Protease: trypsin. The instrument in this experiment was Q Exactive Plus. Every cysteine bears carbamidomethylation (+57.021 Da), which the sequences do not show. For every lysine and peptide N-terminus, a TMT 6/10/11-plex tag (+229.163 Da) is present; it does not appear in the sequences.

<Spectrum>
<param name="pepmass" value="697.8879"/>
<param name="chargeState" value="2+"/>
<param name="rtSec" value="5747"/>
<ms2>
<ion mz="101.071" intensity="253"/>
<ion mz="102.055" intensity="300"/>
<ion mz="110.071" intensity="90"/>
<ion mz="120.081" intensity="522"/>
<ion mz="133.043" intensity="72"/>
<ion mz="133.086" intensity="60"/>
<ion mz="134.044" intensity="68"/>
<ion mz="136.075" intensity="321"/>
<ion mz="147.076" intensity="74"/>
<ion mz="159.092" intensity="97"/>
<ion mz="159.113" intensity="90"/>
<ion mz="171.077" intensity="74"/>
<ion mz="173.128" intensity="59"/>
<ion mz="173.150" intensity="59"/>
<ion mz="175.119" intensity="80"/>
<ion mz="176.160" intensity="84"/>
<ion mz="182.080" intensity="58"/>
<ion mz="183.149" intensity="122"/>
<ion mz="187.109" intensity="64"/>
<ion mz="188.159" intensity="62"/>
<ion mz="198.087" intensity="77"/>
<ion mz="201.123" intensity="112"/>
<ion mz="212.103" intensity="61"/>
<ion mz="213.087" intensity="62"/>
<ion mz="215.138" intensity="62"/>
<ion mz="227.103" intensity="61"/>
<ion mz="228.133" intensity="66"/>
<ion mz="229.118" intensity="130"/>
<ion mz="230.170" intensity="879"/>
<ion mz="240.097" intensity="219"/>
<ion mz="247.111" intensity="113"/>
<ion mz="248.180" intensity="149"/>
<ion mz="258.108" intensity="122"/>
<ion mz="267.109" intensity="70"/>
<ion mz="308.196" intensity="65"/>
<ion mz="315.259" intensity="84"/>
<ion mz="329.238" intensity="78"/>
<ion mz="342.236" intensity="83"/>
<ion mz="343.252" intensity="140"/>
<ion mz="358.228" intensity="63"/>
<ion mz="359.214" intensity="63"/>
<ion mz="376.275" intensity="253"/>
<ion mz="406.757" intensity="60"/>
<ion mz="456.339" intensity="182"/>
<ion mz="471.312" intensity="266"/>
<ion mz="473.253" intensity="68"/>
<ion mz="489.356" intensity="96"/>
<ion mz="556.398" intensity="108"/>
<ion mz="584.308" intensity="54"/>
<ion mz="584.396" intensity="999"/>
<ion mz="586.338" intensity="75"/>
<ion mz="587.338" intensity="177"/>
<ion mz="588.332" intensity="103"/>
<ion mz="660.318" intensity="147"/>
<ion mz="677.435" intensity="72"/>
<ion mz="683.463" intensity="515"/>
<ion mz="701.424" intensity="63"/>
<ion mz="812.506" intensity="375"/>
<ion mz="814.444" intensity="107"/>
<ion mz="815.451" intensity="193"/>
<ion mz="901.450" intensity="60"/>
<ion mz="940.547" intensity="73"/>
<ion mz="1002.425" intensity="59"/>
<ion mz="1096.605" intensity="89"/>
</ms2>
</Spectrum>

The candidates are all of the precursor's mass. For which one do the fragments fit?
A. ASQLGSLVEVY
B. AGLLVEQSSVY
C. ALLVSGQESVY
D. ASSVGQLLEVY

Chosen: B (AGLLVEQSSVY). b and y ions matched in the spectrum: 1 for A, 6 for B, 1 for C and 1 for D.

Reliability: near certain
Peak assignments:
* 182.080 = y1
* 358.228 = b2
* 471.312 = b3
* 584.396 = b4
* 683.463 = b5
* 812.506 = b6
* 556.398 = a4
* 101.071 = Q immonium
* 102.055 = E immonium
* 136.075 = Y immonium
* 230.170 = intact tag